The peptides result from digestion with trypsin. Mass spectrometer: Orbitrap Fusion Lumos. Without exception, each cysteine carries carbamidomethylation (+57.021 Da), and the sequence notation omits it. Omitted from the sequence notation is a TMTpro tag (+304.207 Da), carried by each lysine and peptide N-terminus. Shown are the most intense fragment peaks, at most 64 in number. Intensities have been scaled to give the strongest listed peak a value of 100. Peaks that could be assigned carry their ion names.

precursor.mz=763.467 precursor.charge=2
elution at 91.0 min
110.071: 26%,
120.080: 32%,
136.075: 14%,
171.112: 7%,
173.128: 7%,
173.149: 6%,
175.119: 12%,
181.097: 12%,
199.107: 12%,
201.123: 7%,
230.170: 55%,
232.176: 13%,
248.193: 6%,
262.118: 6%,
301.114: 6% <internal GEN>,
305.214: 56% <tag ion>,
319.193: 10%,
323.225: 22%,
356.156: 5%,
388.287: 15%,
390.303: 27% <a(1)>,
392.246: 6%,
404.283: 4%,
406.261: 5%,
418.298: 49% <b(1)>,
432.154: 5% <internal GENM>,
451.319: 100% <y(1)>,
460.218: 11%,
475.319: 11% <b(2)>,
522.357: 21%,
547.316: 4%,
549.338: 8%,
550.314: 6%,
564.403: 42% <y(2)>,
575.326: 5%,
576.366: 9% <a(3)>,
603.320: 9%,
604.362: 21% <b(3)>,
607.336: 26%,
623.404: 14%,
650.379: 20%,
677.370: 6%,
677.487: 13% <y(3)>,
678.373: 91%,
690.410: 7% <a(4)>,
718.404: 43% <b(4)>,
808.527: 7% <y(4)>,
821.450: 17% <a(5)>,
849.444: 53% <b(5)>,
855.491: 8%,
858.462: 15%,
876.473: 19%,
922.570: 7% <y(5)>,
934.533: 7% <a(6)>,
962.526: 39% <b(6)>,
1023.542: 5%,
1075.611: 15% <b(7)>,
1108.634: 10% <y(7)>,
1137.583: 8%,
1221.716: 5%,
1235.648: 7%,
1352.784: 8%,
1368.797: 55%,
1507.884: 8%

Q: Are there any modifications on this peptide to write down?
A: No, none to report.

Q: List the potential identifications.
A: LGENMILK
Posterior probability: 0.99
Probably mixed in: STGGAPTFNVTVTMTAK (3+), giving 522.357 [y(2)], 550.314 [b(3)], 607.336 [b(4)], 623.404 [y(3)], 678.373 [b(5)], 855.491 [y(5)], 876.473 [b(7)], 1023.542 [b(8)], 1137.583 [b(9)]